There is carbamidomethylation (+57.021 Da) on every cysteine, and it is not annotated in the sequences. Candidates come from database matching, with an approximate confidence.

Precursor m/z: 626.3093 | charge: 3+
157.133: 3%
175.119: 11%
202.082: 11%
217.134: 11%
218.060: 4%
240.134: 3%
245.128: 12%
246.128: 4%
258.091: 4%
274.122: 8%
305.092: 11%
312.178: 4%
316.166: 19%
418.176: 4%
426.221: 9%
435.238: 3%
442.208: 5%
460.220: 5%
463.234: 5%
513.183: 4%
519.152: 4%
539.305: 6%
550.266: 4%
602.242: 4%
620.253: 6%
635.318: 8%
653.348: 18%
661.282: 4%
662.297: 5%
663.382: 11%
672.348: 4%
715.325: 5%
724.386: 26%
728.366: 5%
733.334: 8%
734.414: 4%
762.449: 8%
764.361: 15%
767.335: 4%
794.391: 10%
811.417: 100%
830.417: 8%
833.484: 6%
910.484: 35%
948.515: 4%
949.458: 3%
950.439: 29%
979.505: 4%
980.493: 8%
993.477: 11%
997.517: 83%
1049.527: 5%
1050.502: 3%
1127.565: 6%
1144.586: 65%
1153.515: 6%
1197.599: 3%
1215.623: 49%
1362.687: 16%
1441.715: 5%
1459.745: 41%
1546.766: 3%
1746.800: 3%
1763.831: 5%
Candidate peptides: {"ICGSPFAFSVSANLNHR": "99%"}
Error: +0.6 ppm | Intensity explained: 75% | Bonds covered: 16 of 16 | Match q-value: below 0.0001 | Protein match: Uncharacterized protein (g.16397, A0A1B6FN05) | Protein positions: 280-296 | Order taken from the database: none
Ion assignments:
ion	m/z
y(1)+	175.119
y(2)+	312.178
y(3)+	426.221
y(4)+	539.305
y(5)+	653.348
y(6)+	724.386
y(7)+	811.417
y(8)+	910.484
y(9)+	997.517
y(10)+	1144.586
y(11)+	1215.623
y(12)+	1362.687
y(13)+	1459.745
y(14)+	1546.766
y(16)+	1763.831
b(2)+	274.122
b(4)+	418.176
b(6)+	662.297
b(7)+	733.334
y(7)-NH3+	794.391
y(9)-H2O+	979.505
y(9)-NH3+	980.493
y(10)-NH3+	1127.565
y(16)-NH3+	1746.800
b(7)-H2O+	715.325
a(2)+	246.128
internal PF-CO	217.134
internal CG	218.060
internal PF	245.128
internal CGS	305.092
internal PFA	316.166
internal PFAF	463.234
internal PFAFS	550.266

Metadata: Recorded for this sample: organism: Cuerna striata; material: spermatostyles (pooled from several males); extract: SDS-PAGE gel slice, in-gel tryptic digest; fraction: gel slice 3. Digestion was done with trypsin. Spectra from Orbitrap Fusion Lumos.